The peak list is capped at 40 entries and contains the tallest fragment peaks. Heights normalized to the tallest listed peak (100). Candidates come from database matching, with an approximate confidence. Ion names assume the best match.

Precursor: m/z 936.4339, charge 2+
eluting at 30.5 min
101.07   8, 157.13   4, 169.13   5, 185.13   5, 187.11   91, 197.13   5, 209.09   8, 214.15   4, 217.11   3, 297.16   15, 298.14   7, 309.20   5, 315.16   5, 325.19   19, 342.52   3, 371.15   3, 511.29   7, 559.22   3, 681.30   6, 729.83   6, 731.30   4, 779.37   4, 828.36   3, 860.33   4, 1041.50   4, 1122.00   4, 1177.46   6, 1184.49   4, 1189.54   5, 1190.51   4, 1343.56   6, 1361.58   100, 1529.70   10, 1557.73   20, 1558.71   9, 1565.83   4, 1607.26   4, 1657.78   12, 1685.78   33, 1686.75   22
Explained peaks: 187.11: y2; 315.16: y3; 511.29: y5; 1041.50: y10; 185.13: b2; 1189.54: b11; 1361.58: b13; 681.30: b13(2+); 729.83: b14(2+); 1557.73: b15; 1685.78: b16; 297.16: y3-H2O; 298.14: y3-NH3; 1343.56: b13-H2O; 157.13: a2; 1657.78: a16; 169.13: PV-CO internal; 197.13: PV internal; 325.19: PVQ internal; 101.07: Q immonium
Peptide matches:
1. ALTSEEAERSDGDPVQPA: fairly high
PTMs: none
Elemental formula: C76H122N22O33
Matched intensity: 77%
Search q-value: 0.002
Protein: Caveolae-associated protein 2 (CAVIN2, O95810)
Position in protein: 400-417
Organism: Homo sapiens
Observed mass: 1870.853 Da
Order not fixed by the main ion series: A1-L2, T3-E8, R9-D11, G12-D13, P17-A18

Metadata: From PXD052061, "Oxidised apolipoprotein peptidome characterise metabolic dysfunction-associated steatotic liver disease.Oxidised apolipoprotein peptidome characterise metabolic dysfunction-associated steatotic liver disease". Taxonomy: Homo sapiens. Sample conditions: material: serum. Was there a digestion step? No, the peptides were measured without protease treatment. The peptides were measured on Q Exactive.